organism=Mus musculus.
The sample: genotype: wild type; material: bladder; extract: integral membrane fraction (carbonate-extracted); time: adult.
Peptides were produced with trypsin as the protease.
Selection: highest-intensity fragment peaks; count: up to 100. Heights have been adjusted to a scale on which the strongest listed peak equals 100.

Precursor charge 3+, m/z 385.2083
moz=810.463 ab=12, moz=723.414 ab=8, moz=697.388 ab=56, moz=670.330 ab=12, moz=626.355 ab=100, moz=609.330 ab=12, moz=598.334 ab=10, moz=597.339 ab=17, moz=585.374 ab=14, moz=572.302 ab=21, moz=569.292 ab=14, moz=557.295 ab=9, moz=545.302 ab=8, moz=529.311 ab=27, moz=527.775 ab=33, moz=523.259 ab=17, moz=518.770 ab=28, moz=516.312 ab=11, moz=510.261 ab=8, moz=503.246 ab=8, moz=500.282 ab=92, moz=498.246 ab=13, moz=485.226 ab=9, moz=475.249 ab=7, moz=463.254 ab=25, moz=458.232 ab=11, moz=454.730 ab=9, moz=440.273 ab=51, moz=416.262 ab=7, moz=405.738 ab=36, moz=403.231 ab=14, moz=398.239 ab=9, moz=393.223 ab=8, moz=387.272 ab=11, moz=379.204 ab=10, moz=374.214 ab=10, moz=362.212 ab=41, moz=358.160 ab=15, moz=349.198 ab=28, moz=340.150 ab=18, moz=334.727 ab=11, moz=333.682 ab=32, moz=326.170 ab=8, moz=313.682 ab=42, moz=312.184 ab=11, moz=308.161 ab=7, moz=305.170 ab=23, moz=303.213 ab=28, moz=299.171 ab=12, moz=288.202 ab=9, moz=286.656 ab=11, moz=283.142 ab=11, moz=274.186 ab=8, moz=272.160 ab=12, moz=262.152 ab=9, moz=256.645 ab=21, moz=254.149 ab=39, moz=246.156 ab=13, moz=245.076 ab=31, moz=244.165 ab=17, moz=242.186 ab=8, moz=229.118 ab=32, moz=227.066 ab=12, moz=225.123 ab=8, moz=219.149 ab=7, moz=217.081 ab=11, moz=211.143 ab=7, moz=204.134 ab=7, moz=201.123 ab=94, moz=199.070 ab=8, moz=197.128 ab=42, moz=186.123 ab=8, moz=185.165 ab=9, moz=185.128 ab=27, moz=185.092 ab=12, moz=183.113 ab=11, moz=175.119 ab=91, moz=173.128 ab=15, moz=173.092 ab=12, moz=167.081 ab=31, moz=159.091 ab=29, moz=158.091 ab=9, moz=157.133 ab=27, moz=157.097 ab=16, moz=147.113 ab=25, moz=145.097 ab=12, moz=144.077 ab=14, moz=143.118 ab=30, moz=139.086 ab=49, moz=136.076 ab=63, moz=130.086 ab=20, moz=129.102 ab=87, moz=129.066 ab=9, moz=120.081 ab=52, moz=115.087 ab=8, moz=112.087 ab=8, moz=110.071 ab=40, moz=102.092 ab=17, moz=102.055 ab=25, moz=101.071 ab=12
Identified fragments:
m/z 147.113: y1 +K
m/z 303.213: y2 +R
m/z 440.273: y3 +H
m/z 626.355: y4 +W
m/z 313.682: y4^2+
m/z 697.388: y5 +A
m/z 349.198: y5^2+
m/z 405.738: y6^2+ +L
m/z 463.254: y7^2+ +D
m/z 527.775: y8^2+ +E
m/z 229.118: b2 +VE
m/z 129.102: y1-18
m/z 130.086: y1-17
m/z 609.330: y4-17
m/z 305.170: y4-17^2+
m/z 518.770: y8-18^2+
m/z 510.261: b5-18
m/z 201.123: a2
m/z 379.204: precursor-18^3+
m/z 340.150: int(EDL-18)
m/z 358.160: int(EDL)
m/z 102.055: immonium E
m/z 110.071: immonium H
m/z 112.087: immonium R-17
m/z 159.091: immonium W
Possible sequences:
1. VEDLAWHRK [0.99]
Modified residues: none
Formula: C52H80N16O14
Calculated mass: 1152.6040 Da
Precursor mass error: -0.8 ppm
Backbone bonds with an ion: 8 of 8
From protein: LIM and cysteine-rich domains protein 1 (Lmcd1, Q8VEE1)
Protein positions: 323-331
Organism: Mus musculus
Precursor neutral mass: 1152.603 Da
Residues whose order the peaks leave open: none